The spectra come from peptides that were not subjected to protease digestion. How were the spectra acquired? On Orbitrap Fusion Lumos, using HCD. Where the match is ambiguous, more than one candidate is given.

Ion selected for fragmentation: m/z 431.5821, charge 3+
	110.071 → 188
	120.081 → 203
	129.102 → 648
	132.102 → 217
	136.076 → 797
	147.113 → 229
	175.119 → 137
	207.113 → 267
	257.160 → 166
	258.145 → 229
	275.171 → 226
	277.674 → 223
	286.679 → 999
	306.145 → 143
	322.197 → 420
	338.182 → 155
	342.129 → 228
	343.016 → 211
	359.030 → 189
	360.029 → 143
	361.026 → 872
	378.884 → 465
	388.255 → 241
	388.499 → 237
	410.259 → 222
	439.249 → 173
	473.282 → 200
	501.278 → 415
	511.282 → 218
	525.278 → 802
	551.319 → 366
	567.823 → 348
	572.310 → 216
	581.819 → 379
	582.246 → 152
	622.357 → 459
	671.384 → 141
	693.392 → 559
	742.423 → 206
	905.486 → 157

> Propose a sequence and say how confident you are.
RKSEVAAYLQK
Chance of being right: 99%
Next best: n/a

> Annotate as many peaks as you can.
y1-H2O (129.102); imm Y (136.076); y1 (147.113); y2-H2O (257.160); y2-NH3 (258.145); y2 (275.171); int(AAY) (306.145); y3 (388.255); a4 (473.282); b4 (501.278); y4 (551.319); y5 (622.357); b6 (671.384); y6 (693.392); b7 (742.423); b8 (905.486)